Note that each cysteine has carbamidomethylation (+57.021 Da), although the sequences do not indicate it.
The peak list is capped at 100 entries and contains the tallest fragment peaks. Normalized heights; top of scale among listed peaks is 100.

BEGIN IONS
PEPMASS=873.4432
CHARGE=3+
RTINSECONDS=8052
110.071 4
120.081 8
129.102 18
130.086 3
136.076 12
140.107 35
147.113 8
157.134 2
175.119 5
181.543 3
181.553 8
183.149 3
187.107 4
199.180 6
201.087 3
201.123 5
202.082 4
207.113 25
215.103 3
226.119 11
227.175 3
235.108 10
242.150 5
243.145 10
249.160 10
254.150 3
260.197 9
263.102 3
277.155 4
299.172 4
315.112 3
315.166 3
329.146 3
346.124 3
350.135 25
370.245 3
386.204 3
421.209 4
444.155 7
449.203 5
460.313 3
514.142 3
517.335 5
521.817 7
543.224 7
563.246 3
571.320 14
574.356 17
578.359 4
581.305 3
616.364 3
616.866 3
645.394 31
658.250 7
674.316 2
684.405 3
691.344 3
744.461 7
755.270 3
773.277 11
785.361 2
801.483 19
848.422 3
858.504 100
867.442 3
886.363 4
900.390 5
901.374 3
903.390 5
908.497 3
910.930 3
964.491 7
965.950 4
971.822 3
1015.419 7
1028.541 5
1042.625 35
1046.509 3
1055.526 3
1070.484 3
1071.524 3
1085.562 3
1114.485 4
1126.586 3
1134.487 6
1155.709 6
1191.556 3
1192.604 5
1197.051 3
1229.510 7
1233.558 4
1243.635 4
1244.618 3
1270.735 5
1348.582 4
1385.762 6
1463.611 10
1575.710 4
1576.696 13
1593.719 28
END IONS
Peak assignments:
147.11  y1 +K
260.20  y2 +L
460.31  y4 +SI
517.34  y5 +G
574.36  y6 +G
645.39  y7 +A
744.46  y8 +V
801.48  y9 +G
858.50  y10 +G
1042.63  y11 +K[+56.0262]
521.82  y11^2
1155.71  y12 +L
578.36  y12^2
1270.74  y13 +D
1385.76  y14 +D
964.49  y19^2
1028.54  y20^2 +K
1085.56  y21^2 +N
1192.60  y23^2 +DV
235.11  b2 +SF
350.14  b3 +D
449.20  b4 +V
563.25  b5 +N
691.34  b6 +K
1134.49  b10
1233.56  b11 +V
1348.58  b12 +D
1463.61  b13 +D
1576.70  b14 +L
129.10  y1-H2O
130.09  y1-NH3
1126.59  y22-NH3^2
674.32  b6-NH3
207.11  a2
421.21  a4
867.44  precursor-H2O^3
187.11  int DV-CO
199.18  int IL-CO
201.12  int SI
202.08  int GGS
215.10  int DV
227.18  int IL
242.15  int K[+56.0262]G
243.15  int NK
263.10  int FD
299.17  int K[+56.0262]GG
315.11  int PGC
315.17  int GGSI
329.15  int DVN
444.16  int PGCE
543.22  int PGCEV
658.25  int PGCEVD
120.08  imm F
Proposed sequence: SFDVNKPGCEVDDLK[+56.0262]GGVAGGSILK - 90%
Chemical formula: C113H184N30O39S
Matched intensity: 66%
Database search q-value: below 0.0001

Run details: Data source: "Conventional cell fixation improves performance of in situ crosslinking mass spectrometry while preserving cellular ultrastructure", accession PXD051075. Species listed for the study: Escherichia coli and Homo sapiens. Conditions of this sample: strain: A549; material: cells; treatment: no fixation; dose: 1 mM labeling reagent; time: 30 min labeling; medium: Ham's F-12K with 10% FBS. The enzyme used for digestion was trypsin. Mass spectrometer: Orbitrap Eclipse. Fragmentation method: HCD.